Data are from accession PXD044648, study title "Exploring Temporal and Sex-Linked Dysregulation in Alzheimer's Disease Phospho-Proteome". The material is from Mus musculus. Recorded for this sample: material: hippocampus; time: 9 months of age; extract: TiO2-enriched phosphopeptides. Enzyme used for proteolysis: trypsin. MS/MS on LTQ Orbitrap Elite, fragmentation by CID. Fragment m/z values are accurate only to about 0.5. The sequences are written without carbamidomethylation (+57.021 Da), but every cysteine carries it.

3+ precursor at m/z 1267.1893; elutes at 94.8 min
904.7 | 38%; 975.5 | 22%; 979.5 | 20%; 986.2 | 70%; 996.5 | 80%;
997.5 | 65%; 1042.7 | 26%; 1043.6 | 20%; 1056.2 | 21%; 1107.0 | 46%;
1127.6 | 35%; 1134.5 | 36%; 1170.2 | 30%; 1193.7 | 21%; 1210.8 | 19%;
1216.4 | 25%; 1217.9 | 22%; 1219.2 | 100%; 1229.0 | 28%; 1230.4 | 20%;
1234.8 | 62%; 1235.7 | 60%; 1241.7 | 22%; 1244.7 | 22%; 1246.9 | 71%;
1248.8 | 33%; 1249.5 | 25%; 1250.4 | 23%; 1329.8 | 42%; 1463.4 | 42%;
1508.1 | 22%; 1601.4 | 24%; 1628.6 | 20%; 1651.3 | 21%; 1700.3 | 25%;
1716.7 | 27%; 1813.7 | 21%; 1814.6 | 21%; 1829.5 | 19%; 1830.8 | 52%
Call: DNPAFS(ph)MLNDSDDDVIYGSDYEEMPLQNGQAIR, 0.35; or DNPAFSMLNDS(ph)DDDVIYGSDYEEMPLQNGQAIR, 0.20
Too few site-determining ions to place the modification firmly.
Ion assignments (first sequence):
996.5 → y9
1127.6 → y10
904.7 → y16++
986.2 → y17++
1042.7 → y18++
1716.7 → b15
1829.5 → b16
1508.1 → b26++
1813.7 → b32++
979.5 → y9-NH3
1628.6 → b28++ or y28++
1234.8 → precursor-H3PO4+++
997.5 → y9 iso1